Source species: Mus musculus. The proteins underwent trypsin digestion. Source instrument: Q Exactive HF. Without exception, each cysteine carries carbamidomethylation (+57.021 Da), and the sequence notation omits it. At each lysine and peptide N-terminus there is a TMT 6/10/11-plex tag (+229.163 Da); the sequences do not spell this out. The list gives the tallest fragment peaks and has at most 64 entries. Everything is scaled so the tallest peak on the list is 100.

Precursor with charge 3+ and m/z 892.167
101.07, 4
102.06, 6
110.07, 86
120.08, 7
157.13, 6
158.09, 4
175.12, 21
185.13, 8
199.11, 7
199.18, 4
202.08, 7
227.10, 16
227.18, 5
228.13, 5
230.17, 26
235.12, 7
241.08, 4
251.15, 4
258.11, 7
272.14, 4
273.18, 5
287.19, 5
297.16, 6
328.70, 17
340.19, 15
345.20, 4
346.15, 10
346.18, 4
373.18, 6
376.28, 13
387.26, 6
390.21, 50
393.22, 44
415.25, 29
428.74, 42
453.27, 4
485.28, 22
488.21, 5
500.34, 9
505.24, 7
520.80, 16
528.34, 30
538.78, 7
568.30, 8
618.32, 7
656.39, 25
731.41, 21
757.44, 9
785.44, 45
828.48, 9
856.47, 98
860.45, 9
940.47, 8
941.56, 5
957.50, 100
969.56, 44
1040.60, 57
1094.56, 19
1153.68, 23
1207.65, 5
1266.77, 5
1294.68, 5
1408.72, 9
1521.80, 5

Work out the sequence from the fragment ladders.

A precursor at m/z 892.167 with charge 3+ means a neutral mass of 2673.479 Da.

y ions, from the C-terminus, starting at water plus a proton (19.018):
y1 175.12: +156.10 = R
y3 390.21: +215.09 = a gap that may be N + T, or Q + S (this step gives no order)
y4 505.24: +115.03 = D
y5 618.32: +113.08 = L/I
y6 731.41: +113.09 = L/I
y7 860.45: +129.04 = E
y8 957.50: +97.05 = P
y9 1094.56: +137.06 = H
y10 1207.65: +113.09 = L/I
y11 1294.68: +87.03 = S
y12 1408.72: +114.04 = N
y13 1521.80: +113.08 = L/I
Remaining mass between the last y ion and MH+: 1152.69 = a gap (residues unknown)

b ions: N-terminus first, starting mass one proton (1.007):
b1 287.19: +286.18 = G with the terminal +229.16
b2 415.25: +128.06 = Q
b3 528.34: +113.09 = L/I
b4 656.39: +128.05 = Q
b5 785.44: +129.05 = E
b6 856.47: +71.03 = A
b7 969.56: +113.09 = L/I
b8 1040.60: +71.04 = A
b9 1153.68: +113.08 = L/I
b10 1266.77: +113.09 = L/I

Sequence with mass gaps: GQLQEALALLNSLHPELLD[215.09]R. Any L could be I.

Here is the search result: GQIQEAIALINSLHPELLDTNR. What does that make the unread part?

215.09: TN, 215.091 by calculation
The whole peptide comes to 2673.465 Da, against 2673.479 measured.

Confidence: 99%
Marked peaks: y1 = 175.12; y3 = 390.21; y4 = 505.24; y5 = 618.32; y6 = 731.41; y7 = 860.45; y8 = 957.50; y9 = 1094.56; y10 = 1207.65; y11 = 1294.68; y12 = 1408.72; y13 = 1521.80; b1 = 287.19; b2 = 415.25; b3 = 528.34; b4 = 656.39; b5 = 785.44; b6 = 856.47; b7 = 969.56; b8 = 1040.60; b9 = 1153.68; b10 = 1266.77; y1-NH3 = 158.09; y2-NH3 = 272.14; y3-NH3 = 373.18; y4-NH3 = 488.21; y8-NH3 = 940.47; y9-H2O 2+ = 538.78; a2 = 387.26; a3 = 500.34; a5 = 757.44; a6 = 828.48; a7 = 941.56; int AI-CO = 157.13; int AI = 185.13; int PE-CO = 199.11; int LI-CO = 199.18; int NS = 202.08; int PE = 227.10; int LI = 227.18; int IN = 228.13; int HP = 235.12; int LH = 251.15; int QE = 258.11; int PEL = 340.19; int PELL = 453.27; int PELLD = 568.30; imm. Q = 101.07; imm. E = 102.06; imm. H = 110.07; tag ion = 230.17